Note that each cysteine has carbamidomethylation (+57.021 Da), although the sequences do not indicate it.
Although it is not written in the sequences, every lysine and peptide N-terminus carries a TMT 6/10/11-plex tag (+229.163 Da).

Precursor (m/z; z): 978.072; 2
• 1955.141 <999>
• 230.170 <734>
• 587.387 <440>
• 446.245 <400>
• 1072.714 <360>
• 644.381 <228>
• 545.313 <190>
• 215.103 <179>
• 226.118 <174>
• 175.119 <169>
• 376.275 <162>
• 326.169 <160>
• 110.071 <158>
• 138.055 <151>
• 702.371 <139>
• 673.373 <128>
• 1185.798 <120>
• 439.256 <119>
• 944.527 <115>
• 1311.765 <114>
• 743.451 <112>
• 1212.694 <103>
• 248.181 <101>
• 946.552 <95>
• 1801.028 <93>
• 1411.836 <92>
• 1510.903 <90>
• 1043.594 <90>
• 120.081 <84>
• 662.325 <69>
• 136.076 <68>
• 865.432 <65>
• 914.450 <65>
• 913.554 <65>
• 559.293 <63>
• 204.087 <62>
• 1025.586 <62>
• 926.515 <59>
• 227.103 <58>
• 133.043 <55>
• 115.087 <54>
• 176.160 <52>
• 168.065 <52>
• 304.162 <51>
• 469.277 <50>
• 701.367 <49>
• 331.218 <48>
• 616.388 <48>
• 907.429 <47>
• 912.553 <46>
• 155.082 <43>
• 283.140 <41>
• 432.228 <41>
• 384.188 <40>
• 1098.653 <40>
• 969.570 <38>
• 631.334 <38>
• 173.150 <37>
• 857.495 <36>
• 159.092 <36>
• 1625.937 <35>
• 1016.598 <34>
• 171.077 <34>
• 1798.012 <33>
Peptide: TDVVVNSVPLDLVLSR
Probability: 0.99
Other candidates: none close
Chemical formula: C84[13C]4H152N21[15N]O27; Intensity explained: 55%; Bonds covered: 10 of 15; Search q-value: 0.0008; Measured neutral mass: 1954.129 Da
Fragment annotation:
175.119: y1
230.170: intact tag
326.169: internal-PLD
331.218: b1
439.256: internal-PLDL
446.245: b2
545.313: b3
587.387: y5
616.388: a4
644.381: b4
743.451: b5
857.495: b6
912.553: y8
926.515: b7-H2O
944.527: b7
1025.586: b8-H2O
1043.594: b8
1098.653: y10
1212.694: y11
1311.765: y12
1955.141: parent

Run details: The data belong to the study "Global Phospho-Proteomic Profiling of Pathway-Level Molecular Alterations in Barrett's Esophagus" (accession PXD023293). The sample was prepared from Homo sapiens. The sample: material: esophageal biopsy; multiplexed: Barrett's esophagus, paired adjacent normal and non-Barrett's control biopsies. For digestion, trypsin was used. Run on Q Exactive HF-X. Fragment peaks have been charge-reduced to 1+ wherever their charge could be determined.